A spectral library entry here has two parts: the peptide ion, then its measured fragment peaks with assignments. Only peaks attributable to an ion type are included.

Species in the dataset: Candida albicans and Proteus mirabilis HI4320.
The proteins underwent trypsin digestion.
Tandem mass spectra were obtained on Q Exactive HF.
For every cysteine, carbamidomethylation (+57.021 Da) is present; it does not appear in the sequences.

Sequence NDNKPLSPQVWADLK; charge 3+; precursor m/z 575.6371
129.102	999	y1-18
130.086	418	y1-17
147.112	584	y1
159.091	672	W immonium
202.082	198	a2
230.077	195	b2
242.188	114	y2-18
260.196	734	y2
280.166	168	internal PLS-18
298.175	188	internal PLS
325.187	231	internal PQV
373.150	389	internal WAD
375.224	221	y3
446.262	354	y4
632.343	480	y5
731.402	329	y6
Confidence in the match: near certain

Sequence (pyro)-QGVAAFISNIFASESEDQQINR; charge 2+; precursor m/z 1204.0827
120.081	98	F immonium
175.118	135	y1
201.123	29	internal IS
202.081	22	internal SN
219.113	49	internal AF
228.134	31	internal NI
233.165	41	internal FI-28
240.135	41	a3
261.158	40	internal FI
268.128	121	b3
272.134	33	y2-17
289.161	115	y2
311.171	127	a4
315.165	78	internal ISN
339.165	706	b4
348.191	39	internal FIS
382.208	127	a5
402.247	45	y3
410.202	999	b5
428.248	32	internal ISNI
462.232	39	internal FISN
529.277	87	a6
530.295	70	y4
557.270	426	b6
641.336	53	y5-17
658.362	268	y5
670.355	92	b7
757.383	29	b8
773.384	74	y6
902.426	47	y7
984.511	72	b10
989.471	112	y8
990.461	48	y17-18^2+
1118.511	51	y9
1276.584	117	y11
1423.634	224	y12
1720.776	24	y15-17
1737.789	85	y15
1850.886	39	y16
Confidence in the match: near certain

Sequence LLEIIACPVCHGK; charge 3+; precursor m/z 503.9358
129.103	354	y1-18
130.086	194	y1-17
133.043	375	C(cam) immonium
147.112	143	y1
187.107	280	y2-17
199.180	999	a2
227.174	433	b2
338.207	81	b3-18
341.191	334	y3
356.218	342	b3
357.157	110	internal CPV
501.225	403	y4
600.294	78	y5
697.343	575	y6
857.375	131	y7
928.406	223	y8
Confidence in the match: near certain

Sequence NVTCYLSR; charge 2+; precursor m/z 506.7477
133.043	219	C(cam) immonium
136.076	420	Y immonium
158.093	138	y1-17
175.119	512	y1
186.123	999	a2
214.118	122	b2
245.124	109	y2-17
262.150	100	y2
375.236	130	y3
538.300	263	y4
698.328	288	y5
799.376	824	y6
Confidence in the match: near certain